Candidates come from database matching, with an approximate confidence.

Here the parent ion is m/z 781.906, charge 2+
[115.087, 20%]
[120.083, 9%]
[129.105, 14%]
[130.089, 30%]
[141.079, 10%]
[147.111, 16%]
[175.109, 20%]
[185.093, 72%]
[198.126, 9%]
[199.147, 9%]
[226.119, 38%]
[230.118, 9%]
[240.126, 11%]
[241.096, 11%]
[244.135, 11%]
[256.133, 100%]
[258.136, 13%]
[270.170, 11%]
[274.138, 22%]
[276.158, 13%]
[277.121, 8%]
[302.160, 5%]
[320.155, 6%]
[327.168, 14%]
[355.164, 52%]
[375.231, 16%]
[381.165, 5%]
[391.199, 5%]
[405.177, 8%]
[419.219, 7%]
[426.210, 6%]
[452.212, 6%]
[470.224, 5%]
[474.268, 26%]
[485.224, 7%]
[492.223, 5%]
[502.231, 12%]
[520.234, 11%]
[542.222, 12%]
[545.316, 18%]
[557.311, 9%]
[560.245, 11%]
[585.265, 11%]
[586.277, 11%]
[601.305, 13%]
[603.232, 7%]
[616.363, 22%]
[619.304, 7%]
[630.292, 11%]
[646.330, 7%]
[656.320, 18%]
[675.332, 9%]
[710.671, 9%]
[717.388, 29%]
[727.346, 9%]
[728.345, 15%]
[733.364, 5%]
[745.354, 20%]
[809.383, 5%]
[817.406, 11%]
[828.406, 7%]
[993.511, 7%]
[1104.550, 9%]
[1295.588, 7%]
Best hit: TTAAPQEFTAAVVEK
Confidence in the match: 90%
Modified residues: none
Calculated mass: 1561.7988 Da
Intensity explained: 38%
Backbone bonds with an ion: 7 of 14
From protein: Alcohol dehydrogenase (Cgl2807, Q8NLX9)
Fragment matches:
m/z 120.083: Imm-F
m/z 147.111: y1
m/z 175.109: a2
m/z 185.093: b2-H2O
m/z 256.133: b3-H2O
m/z 274.138: b3
m/z 276.158: y2
m/z 327.168: b4-H2O
m/z 375.231: y3
m/z 405.177: internal QEF
m/z 545.316: y5
m/z 601.305: y11-NH3^2+
m/z 616.363: y6
m/z 993.511: y9
m/z 1104.550: y10-NH3

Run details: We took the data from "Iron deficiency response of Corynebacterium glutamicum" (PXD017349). Species of origin: Corynebacterium glutamicum ATCC 13032. Recorded for this sample: strain: ATCC 13032; genotype: wild type; material: cells; medium: glucose minimal medium; time: late exponential phase; treatment: regular iron; dose: 36 µM iron. The protease here was trypsin. Spectra from TripleTOF 6600.